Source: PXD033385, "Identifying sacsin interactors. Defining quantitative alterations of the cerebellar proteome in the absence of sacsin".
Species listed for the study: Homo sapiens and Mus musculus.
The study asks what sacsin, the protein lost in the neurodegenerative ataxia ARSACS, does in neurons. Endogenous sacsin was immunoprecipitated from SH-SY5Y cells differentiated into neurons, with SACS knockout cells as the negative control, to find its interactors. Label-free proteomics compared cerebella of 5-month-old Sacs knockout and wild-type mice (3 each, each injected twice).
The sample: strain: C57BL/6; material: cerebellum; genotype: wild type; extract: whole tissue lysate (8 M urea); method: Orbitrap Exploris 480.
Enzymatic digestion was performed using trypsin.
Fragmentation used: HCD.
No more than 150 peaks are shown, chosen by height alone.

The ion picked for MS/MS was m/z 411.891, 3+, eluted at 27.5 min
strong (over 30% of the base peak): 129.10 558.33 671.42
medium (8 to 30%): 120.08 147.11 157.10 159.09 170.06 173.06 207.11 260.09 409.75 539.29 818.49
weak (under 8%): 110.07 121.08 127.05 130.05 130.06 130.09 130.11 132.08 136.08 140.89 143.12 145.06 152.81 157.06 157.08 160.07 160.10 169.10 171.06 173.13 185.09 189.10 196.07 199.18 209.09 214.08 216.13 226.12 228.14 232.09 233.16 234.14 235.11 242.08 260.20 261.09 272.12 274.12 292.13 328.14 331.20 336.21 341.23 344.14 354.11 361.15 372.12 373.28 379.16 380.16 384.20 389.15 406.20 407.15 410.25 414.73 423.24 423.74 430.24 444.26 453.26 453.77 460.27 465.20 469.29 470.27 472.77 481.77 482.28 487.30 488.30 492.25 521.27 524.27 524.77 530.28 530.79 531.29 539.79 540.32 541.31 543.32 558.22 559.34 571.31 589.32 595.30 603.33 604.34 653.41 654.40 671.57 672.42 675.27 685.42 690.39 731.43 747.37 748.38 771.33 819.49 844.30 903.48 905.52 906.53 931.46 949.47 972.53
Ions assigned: 120.08: immonium F | 121.08: immonium F isotope | 127.05: internal-GS-H2O | 129.10: a(2) | 130.09: y(1)-NH3 | 145.06: internal-GS | 147.11: y(1) | 157.10: b(2) | 173.06: internal-DG | 185.09: internal-PS | 207.11: internal-SF-CO | 216.13: y(2)-H2O | 228.14: internal-AR | 234.14: y(2) | 235.11: internal-SF | 242.08: internal-DGS-H2O | 260.09: internal-DGS | 261.09: internal-DGS isotope | 272.12: b(3) | 331.20: y(3) | 336.21: y(6)(2+) | 341.23: internal-LAR | 407.15: internal-DGSF | 409.75: y(7)(2+) | 410.25: y(7)(2+) isotope | 444.26: y(8)-H2O(2+) | 453.26: y(8)(2+) | 453.77: y(8)(2+) isotope | 469.29: y(4)-H2O | 470.27: y(4)-NH3 | 472.77: y(9)-H2O(2+) | 481.77: y(9)(2+) | 482.28: y(9)(2+) isotope | 487.30: y(4) | 488.30: y(4) isotope | 492.25: b(10)-NH3(2+) | 530.28: y(10)-H2O(2+) | 530.79: y(10)-H2O(2+) isotope | 539.29: y(10)(2+) | 539.79: y(10)(2+) isotope | 540.32: y(5)-H2O | 541.31: y(5)-NH3 | 558.33: y(5) | 559.34: y(5) isotope | 653.41: y(6)-H2O | 654.40: y(6)-NH3 | 671.42: y(6) | 672.42: y(6) isotope | 818.49: y(7) | 819.49: y(7) isotope | 905.52: y(8) | 906.53: y(8) isotope
Peptide call: GVDGSFLARPSK (firm, 99%)
Chemical formula: C54H88N16O17
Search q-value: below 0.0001
Residues whose order the peaks leave open: G1-V2